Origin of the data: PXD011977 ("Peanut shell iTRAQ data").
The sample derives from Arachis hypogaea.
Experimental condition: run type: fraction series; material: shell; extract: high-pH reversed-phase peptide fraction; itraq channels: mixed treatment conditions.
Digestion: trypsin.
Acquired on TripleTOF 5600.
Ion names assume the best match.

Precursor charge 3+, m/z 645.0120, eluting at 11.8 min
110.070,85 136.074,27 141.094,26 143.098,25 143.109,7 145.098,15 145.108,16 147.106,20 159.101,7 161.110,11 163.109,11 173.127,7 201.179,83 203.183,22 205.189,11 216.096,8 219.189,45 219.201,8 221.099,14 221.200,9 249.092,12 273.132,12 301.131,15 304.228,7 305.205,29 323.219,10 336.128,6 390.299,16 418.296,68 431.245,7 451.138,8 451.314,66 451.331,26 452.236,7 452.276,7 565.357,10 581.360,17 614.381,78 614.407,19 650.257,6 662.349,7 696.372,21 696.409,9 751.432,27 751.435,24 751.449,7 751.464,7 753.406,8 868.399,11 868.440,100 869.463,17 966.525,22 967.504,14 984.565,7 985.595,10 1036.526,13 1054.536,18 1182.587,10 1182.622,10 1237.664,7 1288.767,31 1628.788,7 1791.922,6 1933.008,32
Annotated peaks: 451.31 y1 +K(itraq8) | 614.38 y2 +Y | 751.44 y3 +H | 966.53 y5 +SQ | 1237.66 y8 +GDV | 418.30 b1 +(itraq8)-L | 581.36 b2 +Y | 753.41 b4 +DG | 868.44 b5 +D | 967.50 b6 +V | 1054.54 b7 +S | 1182.59 b8 +Q | 1036.53 b7-H2O | 390.30 a1 | 216.10 internal-SQ | 273.13 internal-HY-CO | 301.13 internal-HY | 110.07 imm(H) | 136.07 imm(Y)
Peptide call: (itraq8)-LYDGDVSQHYK(itraq8), probability 99%
Monoisotopic mass: 1932.0203 Da
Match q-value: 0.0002
Protein: Bet v I/Major latex protein domain-containing protein (Ahy_A08g040421, A0A445BZ50)
Protein's organism: Arachis hypogaea
Observed mass: 1932.014 Da
Residues whose order the peaks leave open: none